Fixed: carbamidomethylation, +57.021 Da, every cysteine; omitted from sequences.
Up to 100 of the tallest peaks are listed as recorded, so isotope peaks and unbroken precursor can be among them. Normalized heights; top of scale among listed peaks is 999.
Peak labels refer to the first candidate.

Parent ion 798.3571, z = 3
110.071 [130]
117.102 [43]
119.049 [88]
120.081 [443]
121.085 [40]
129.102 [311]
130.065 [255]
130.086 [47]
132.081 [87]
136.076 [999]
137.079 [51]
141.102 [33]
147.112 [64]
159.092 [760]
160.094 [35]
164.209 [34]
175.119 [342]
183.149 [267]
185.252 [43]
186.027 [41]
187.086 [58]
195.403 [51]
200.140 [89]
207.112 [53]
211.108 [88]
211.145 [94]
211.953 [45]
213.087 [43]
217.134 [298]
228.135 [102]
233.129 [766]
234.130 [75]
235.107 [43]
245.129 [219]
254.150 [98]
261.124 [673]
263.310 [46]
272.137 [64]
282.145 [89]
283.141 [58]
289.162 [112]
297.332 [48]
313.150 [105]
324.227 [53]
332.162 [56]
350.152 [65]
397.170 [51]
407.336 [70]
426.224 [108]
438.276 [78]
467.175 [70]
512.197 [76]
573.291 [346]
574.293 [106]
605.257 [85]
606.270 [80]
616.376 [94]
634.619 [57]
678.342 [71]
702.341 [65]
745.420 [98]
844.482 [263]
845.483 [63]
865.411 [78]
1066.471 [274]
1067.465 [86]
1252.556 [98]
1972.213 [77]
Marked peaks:
ion	m/z
y1 +R	175.119
y2 +N	289.162
y3 +H	426.224
y4 +F	573.291
y5 +E	702.341
y6 +Y	865.411
y8 +SN	1066.471
y9 +W	1252.556
b2 +YP	261.124
y2-17	272.137
a2	233.129
internal-PI-28	183.149
internal-FS-28	207.112
internal-PI	211.145
internal-PF-28	217.134
internal-FS	235.107
internal-PF	245.129
internal-PFS	332.162
internal-YW	350.152
internal-PFSSAD	605.257
Imm-H	110.071
Imm-F	120.081
Imm-Y	136.076
Imm-W	159.092
Imm-F M+1	121.085
Imm-Y M+1	137.079
Imm-W M+1	160.094
a2 M+1	234.130
y4 M+1	574.293
Rank 1: YPIPFSSADYWSNYEFHNR
Match confidence: very strong
Modifications: none
Elemental formula: C113H145N27O32
Calculated mass: 2392.0549 Da
Mass error: -2.3 ppm
Matched intensity: 67%
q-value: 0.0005
Organism: Homo sapiens
Precursor neutral mass: 2392.049 Da

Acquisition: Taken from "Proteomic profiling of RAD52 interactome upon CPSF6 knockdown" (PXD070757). Origin (species): Homo sapiens. Digestion protease: trypsin. Mass spectrometer Q Exactive, fragmentation HCD.